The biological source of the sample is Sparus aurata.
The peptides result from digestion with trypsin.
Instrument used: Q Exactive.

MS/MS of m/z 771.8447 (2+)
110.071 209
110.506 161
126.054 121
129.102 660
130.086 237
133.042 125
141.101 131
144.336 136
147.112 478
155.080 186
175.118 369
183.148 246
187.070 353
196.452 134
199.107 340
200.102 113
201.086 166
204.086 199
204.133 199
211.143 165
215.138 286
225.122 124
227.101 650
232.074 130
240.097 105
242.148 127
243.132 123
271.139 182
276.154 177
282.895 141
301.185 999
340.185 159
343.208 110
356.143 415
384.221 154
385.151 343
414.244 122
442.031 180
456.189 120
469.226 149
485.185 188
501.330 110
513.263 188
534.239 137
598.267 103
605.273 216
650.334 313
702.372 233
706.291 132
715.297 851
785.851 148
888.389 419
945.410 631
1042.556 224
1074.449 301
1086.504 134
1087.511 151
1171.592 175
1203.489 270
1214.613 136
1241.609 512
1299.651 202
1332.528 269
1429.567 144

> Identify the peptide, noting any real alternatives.
LPEEEGPGEAEEEK [99%]

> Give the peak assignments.
129.102 -> y1-H2O, 130.086 -> y1-NH3, 147.112 -> y1, 183.148 -> a2, 211.143 -> b2, 276.154 -> y2, 340.185 -> b3, 356.143 -> internal PEE, 469.226 -> b4, 485.185 -> internal PEEE, 534.239 -> y4, 598.267 -> b5, 605.273 -> y5, 706.291 -> y13-H2O 2+, 715.297 -> y13 2+, 888.389 -> y8, 945.410 -> y9, 1074.449 -> y10, 1203.489 -> y11, 1332.528 -> y12

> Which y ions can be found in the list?
y1, y2, y4, y5, y8, y9, y10, y11, y12 and y13.

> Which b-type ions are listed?
b2, b3, b4 and b5.

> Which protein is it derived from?
DENN domain containing 4C (DENND4C, A0A671YX40), residues 1159 to 1172.

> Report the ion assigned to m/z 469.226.
m/z 469.226 is assigned as b4, that is, the first 4 residues (LPEE), charge 1+.